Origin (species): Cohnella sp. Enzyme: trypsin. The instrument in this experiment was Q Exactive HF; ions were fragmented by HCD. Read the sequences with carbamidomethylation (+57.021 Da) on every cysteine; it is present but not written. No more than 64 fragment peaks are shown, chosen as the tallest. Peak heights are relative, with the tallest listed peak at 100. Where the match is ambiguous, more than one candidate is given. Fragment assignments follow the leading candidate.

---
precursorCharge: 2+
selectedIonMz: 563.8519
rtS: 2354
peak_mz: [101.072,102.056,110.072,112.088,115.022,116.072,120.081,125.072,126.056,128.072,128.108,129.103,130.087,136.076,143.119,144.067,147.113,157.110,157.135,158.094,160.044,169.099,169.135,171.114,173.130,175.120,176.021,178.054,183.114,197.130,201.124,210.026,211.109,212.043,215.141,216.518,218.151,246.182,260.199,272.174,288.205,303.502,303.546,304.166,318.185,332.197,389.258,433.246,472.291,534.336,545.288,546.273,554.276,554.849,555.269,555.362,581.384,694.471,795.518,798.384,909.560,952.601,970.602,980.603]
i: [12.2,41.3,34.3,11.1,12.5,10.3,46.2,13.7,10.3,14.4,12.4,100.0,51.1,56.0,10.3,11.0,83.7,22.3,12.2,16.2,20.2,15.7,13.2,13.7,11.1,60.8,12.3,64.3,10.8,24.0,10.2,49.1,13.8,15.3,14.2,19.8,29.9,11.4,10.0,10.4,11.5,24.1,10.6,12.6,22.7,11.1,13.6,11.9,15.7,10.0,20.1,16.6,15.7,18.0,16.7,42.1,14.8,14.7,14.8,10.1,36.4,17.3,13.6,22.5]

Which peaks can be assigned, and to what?
y1-H2O (129.103), y1 (147.113), y1-NH3 (130.087), b8 (909.560), y2 (218.151), b9 (980.603), precursor-H2O^2 (554.849), y9-H2O (952.601), b7 (795.518), b5 (581.384), b6 (694.471), b7-H2O^2 (389.258), y9 (970.602), y4 (433.246), y3 (332.197), R-NH3 immonium (112.088), y2-NH3 (201.124)

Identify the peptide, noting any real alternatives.
RPLITLTNAK (99%)

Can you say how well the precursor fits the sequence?
Calc. m/z 563.8508, error +2.0 ppm.

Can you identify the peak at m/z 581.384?
The signal at m/z 581.384 is annotated b5: the first 5 residues (RPLIT), charge 1+.

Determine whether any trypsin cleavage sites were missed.
Count: 0.

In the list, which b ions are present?
b5, b6, b7, b8 and b9.